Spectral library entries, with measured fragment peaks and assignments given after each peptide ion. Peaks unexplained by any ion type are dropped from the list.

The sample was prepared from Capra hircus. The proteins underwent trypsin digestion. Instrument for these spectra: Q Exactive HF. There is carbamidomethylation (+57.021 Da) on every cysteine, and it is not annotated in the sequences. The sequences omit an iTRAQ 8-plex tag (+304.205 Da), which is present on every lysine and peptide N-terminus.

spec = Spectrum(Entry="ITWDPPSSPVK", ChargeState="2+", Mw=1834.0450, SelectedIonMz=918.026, peaks=[(369.18, 124, "int. PPSS"), (390.30, 243, "a1"), (418.29, 930, "b1"), (451.31, 425, "y1"), (501.33, 224, "b2-H2O"), (508.31, 115, "y7²⁺"), (519.34, 230, "b2"), (647.44, 475, "y3"), (677.42, 90, "a3"), (734.47, 97, "y4"), (820.45, 999, "b4"), (821.49, 95, "y5"), (1015.61, 930, "y7")])
Reliability: 0.99

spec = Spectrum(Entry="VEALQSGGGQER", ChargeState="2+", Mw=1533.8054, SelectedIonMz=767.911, peaks=[(175.12, 728, "y1"), (305.21, 463, "cleaved tag"), (376.28, 289, "a1"), (404.28, 680, "b1"), (533.32, 423, "b2"), (604.36, 257, "b3"), (673.29, 170, "y7-NH3"), (690.32, 411, "y7"), (818.37, 252, "y8"), (845.50, 193, "b5"), (1002.49, 565, "y10"), (1131.53, 999, "y11")])
Reliability: 0.99

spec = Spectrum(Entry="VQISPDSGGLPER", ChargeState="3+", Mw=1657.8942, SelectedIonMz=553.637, peaks=[(101.07, 314, "Imm-Q"), (157.10, 52, "int. SP-CO"), (175.12, 283, "y1"), (185.09, 151, "int. SP"), (199.11, 45, "int. PE-CO"), (213.09, 201, "int. PD"), (227.10, 108, "int. PE"), (300.12, 80, "int. SPD"), (376.28, 122, "a1"), (384.19, 361, "y3-NH3"), (401.21, 226, "y3"), (404.28, 999, "b1"), (464.23, 43, "y9²⁺"), (504.34, 120, "a2"), (532.34, 928, "b2"), (571.32, 125, "y5"), (628.34, 187, "y6"), (645.42, 146, "b3"), (714.44, 55, "b4-H2O"), (715.37, 579, "y7"), (732.46, 66, "b4"), (830.40, 318, "y8"), (927.45, 428, "y9"), (1014.49, 78, "y10")])
Reliability: 0.99

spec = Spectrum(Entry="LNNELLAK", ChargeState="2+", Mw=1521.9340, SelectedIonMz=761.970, peaks=[(305.21, 516, "cleaved tag"), (390.30, 209, "a1"), (418.29, 913, "b1"), (451.31, 999, "y1"), (522.35, 691, "y2"), (532.33, 457, "b2"), (635.44, 281, "y3"), (646.38, 455, "b3"), (775.43, 951, "b4"), (871.47, 196, "b5-NH3"), (888.50, 856, "b5"), (1001.59, 445, "b6"), (1072.62, 347, "b7")])
Reliability: 0.99

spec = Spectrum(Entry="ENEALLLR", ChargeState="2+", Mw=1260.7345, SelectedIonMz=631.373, peaks=[(102.06, 100, "Imm-E"), (158.09, 160, "y1-NH3"), (175.12, 999, "y1"), (244.09, 133, "int. NE"), (271.18, 205, "y2-NH3"), (288.20, 115, "y2"), (315.13, 123, "int. NEA"), (384.26, 104, "y3-NH3"), (401.29, 132, "y3"), (434.25, 270, "b1"), (548.29, 143, "b2"), (585.41, 398, "y5"), (677.34, 371, "b3"), (714.45, 125, "y6"), (720.38, 104, "a4"), (748.37, 604, "b4"), (811.46, 112, "y7-NH3"), (828.49, 459, "y7"), (861.46, 511, "b5"), (974.55, 160, "b6")])
Reliability: 0.99

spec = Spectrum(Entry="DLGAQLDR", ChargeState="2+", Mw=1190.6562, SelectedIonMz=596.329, peaks=[(101.07, 136, "Imm-Q"), (112.09, 129, "Imm-R-NH3"), (158.09, 112, "y1-NH3"), (175.12, 999, "y1"), (273.12, 152, "y2-NH3"), (420.24, 693, "b1"), (590.34, 264, "b3"), (659.35, 243, "y6"), (661.38, 180, "b4"), (772.43, 822, "y7"), (789.43, 181, "b5")])
Reliability: 0.99